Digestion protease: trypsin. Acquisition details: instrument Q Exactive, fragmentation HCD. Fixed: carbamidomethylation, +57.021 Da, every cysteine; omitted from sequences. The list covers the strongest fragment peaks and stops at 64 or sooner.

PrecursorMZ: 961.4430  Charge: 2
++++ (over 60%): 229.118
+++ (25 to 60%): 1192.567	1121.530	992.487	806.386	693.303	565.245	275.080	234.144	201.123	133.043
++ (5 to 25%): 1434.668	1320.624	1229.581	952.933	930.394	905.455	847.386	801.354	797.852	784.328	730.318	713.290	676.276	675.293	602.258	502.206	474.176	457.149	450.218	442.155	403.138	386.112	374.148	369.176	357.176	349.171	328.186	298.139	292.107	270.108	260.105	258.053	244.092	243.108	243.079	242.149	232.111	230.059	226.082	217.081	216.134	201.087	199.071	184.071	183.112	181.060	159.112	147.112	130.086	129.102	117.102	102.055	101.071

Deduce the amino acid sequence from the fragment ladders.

The precursor has m/z 961.4430 and charge 2+, which gives a neutral mass of 1920.871 Da.

y-ion series, C-terminus onward, starting at 19.018 (water plus a proton):
y1 147.112: +128.094 = K
y2 234.144: +87.032 = S
y3 349.171: +115.027 = D
y4 450.218: +101.047 = T
y5 565.245: +115.027 = D
y6 693.303: +128.058 = Q
y7 806.386: +113.083 = L/I
y8 905.455: +99.069 = V
y9 992.487: +87.032 = S
y10 1121.530: +129.043 = E
y11 1192.567: +71.037 = A
y12 1320.624: +128.057 = Q
y13 1434.668: +114.044 = N
Difference between MH+ and the last y ion: 487.21 = a gap (residues unknown)

In the b series, reading runs from the N-terminus and begins at a proton (1.007):
b2 229.118: +228.111 = a gap that fits D + L/I, or E + V, or M + P (order open)
b3 328.186: +99.068 = V
b5 602.258: +274.072 = a gap that fits C(+57.02) + N (order open)
b6 730.318: +128.060 = Q
b7 801.354: +71.036 = A
b8 930.394: +129.040 = E
b(n) 1229.581: +299.187 = a gap (residues unknown)

Joining the ladders at b 328.186 and y 1434.668: 160.03 = C(+57.02)

Reading, N- to C-terminus: [gap 228.111]VCNQAESVLQDTDSK (unresolved stretches are given as masses). L stands for leucine or isoleucine, which have the same mass.

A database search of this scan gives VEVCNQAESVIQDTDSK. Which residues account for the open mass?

228.111 = VE (calculated 228.111)
Its calculated mass is 1920.873 Da, and the precursor gives 1920.871.

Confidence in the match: near certain, 99%
Peak annotations: 229.118 -> b2, 201.123 -> a2, 234.144 -> y2, 806.386 -> y7, 693.303 -> y6, 1192.567 -> y11, 565.245 -> y5, 992.487 -> y9, 133.043 -> immonium C(cam), 275.080 -> internal CN, 1121.530 -> y10, 450.218 -> y4, 129.102 -> y1-H2O, 260.105 -> internal VC, 403.138 -> internal CNQ, 328.186 -> b3, 349.171 -> y3, 676.276 -> y6-NH3, 147.112 -> y1, 847.386 -> y15++, 243.108 -> internal NQ, 199.071 -> internal ES-H2O, 905.455 -> y8, 952.933 -> precursor-NH3++, 1434.668 -> y13, 216.134 -> y2-H2O, 713.290 -> b6-NH3, 797.852 -> y14++, 102.055 -> immonium E, 217.081 -> internal ES, 130.086 -> y1-NH3, 675.293 -> y6-H2O, 242.149 -> internal IQ, 730.318 -> b6, 244.092 -> internal QD, 201.087 -> internal AE, 357.176 -> internal IQD, 1320.624 -> y12, 101.071 -> immonium Q, 232.111 -> internal VC-CO, 801.354 -> b7, 374.148 -> internal VCN, 502.206 -> internal VCNQ, 930.394 -> b8, 784.328 -> b7-NH3, 474.176 -> internal CNQA, 1229.581 -> b11, 602.258 -> b5